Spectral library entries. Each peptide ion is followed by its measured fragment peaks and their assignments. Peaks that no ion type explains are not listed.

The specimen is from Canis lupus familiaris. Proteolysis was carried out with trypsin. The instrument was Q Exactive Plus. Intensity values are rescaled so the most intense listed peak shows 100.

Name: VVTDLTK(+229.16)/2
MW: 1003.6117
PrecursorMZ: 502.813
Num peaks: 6
171.149 100 a2
199.144 39 b2
230.170 55 cleaved tag
376.275 40 y1
477.324 31 y2
590.407 9 y3
P(correct): 0.95

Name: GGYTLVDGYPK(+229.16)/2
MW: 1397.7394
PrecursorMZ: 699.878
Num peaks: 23
136.076 64 Y immonium
187.144 11 internal TL-CO
197.129 3 internal TL-H2O
215.139 8 internal TL
230.170 39 cleaved tag
237.123 4 internal YT-CO
247.108 7 internal YT-H2O
265.118 6 internal YT
278.114 10 b3
304.129 6 internal GYT-H2O
322.139 3 internal GYT
361.151 21 b4-H2O
376.276 18 y1
379.161 12 b4
464.252 5 a5
473.329 100 y2
474.237 8 b5-H2O
492.246 4 b5
636.392 6 y3
693.414 25 y4
808.440 26 y5
907.509 16 y6
1020.592 3 y7
P(correct): 0.99

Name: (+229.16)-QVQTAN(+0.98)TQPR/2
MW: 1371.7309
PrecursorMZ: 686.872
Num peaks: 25
101.071 6 Q immonium
112.087 4 R-NH3 immonium
158.092 6 y1-NH3
175.119 8 y1
230.114 5 internal QT
230.170 30 cleaved tag
255.145 39 y2-NH3
272.172 18 y2
330.233 15 a1
358.228 40 b1
400.229 3 y3
429.302 5 a2
457.301 15 b2
501.277 100 y4
585.355 13 b3
616.305 8 y5
677.866 3 precursor-H2O++
678.361 7 precursor-NH3++
757.439 7 b5
788.386 5 y7
872.467 35 b6
916.449 6 y8
973.513 5 b7
1015.518 11 y9
1101.578 5 b8
P(correct): 0.99